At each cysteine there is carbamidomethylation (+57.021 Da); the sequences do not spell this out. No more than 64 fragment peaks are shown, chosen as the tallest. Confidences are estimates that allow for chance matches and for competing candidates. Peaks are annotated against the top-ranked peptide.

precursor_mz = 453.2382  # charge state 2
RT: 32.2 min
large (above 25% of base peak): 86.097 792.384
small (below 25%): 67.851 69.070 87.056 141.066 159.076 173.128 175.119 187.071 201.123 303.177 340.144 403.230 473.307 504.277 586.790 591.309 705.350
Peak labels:
y_1 175.119
y_3 403.230
y_4 504.277
y_5 591.309
y_6 705.350
y_7 792.384
b_2 201.123
a_2 173.128
Imm-L/I 86.097
Imm-N 87.056
Putative peptide: ISNSTVER - almost certain
Theoretical neutral mass: 904.4614 Da; Precursor mass error: +0.5 ppm; Matched intensity: 81%; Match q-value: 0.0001; From protein: Catabolite repressor-activator, DNA-binding transcriptional dual regulator (cra, Q88PQ6); Protein positions: 30-37; Organism: Pseudomonas putida; Order taken from the database: V6-E7

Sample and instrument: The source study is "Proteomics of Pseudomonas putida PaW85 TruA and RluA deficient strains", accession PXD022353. The sample was obtained from Pseudomonas putida KT2440. Sample details: strain: PaW85 (KT2440 isogenic); material: whole cells; genotype: truA deletion; medium: M9 glucose + casamino acids; time: mid-log phase. The enzyme used for digestion was trypsin. Measurements were performed with LTQ Orbitrap XL as the instrument.